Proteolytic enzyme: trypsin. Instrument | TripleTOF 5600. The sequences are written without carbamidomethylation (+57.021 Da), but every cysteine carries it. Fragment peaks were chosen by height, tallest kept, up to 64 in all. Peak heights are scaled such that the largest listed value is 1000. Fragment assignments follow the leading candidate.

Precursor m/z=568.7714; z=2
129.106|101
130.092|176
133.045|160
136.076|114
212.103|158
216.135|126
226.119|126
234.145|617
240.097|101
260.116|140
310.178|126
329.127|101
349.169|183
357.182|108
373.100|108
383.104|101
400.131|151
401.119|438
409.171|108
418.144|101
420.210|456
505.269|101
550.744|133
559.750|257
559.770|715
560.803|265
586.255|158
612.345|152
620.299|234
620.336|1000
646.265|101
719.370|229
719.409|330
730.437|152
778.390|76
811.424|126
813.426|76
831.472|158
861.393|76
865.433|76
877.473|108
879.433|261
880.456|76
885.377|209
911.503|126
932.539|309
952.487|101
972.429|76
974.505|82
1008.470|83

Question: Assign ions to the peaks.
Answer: y2 234.145 | y3 349.169 | y4 420.210 | y6 620.336 | y8 879.433 | y9 1008.470 | b3 418.144 | y2-H2O 216.135 | b2-H2O 240.097 | b3-H2O 400.131 | b3-NH3 401.119 | b8-H2O 885.377 | precursor-H2O++ 559.770

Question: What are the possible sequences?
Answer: QECVSLADSK [secure]